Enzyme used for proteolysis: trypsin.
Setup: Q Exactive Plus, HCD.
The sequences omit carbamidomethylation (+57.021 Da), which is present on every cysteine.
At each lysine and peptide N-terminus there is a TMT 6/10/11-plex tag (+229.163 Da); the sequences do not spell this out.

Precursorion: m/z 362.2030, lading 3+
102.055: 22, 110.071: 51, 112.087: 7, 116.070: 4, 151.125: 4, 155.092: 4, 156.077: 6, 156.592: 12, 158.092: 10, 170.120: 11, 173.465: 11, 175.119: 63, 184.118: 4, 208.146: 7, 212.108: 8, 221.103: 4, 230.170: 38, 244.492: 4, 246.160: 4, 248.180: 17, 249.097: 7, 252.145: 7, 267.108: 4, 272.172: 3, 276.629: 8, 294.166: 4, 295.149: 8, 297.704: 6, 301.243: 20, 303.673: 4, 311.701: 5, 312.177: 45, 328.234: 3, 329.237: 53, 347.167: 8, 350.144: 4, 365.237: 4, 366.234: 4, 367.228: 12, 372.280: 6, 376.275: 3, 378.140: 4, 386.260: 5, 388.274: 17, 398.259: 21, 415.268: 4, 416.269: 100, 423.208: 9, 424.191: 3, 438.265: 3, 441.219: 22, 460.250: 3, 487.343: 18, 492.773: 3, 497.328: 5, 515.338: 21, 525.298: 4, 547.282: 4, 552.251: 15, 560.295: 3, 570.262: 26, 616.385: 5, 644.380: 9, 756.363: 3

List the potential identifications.
VSVEEHR
Confidence: very strong, 99%
Lower-ranked matches: none found

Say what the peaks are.
175.119 (y1) | 312.177 (y2) | 156.592 (y2++) | 441.219 (y3) | 570.262 (y4) | 756.363 (y6) | 329.237 (b1) | 416.269 (b2) | 515.338 (b3) | 644.380 (b4) | 158.092 (y1-NH3) | 294.166 (y2-H2O) | 295.149 (y2-NH3) | 423.208 (y3-H2O) | 424.191 (y3-NH3) | 212.108 (y3-H2O++) | 552.251 (y4-H2O) | 276.629 (y4-H2O++) | 398.259 (b2-H2O) | 497.328 (b3-H2O) | 301.243 (a1) | 388.274 (a2) | 487.343 (a3) | 616.385 (a4) | 249.097 (int EH-H2O) | 267.108 (int EH) | 102.055 (immonium E) | 110.071 (immonium H) | 112.087 (immonium R-NH3) | 230.170 (tag ion)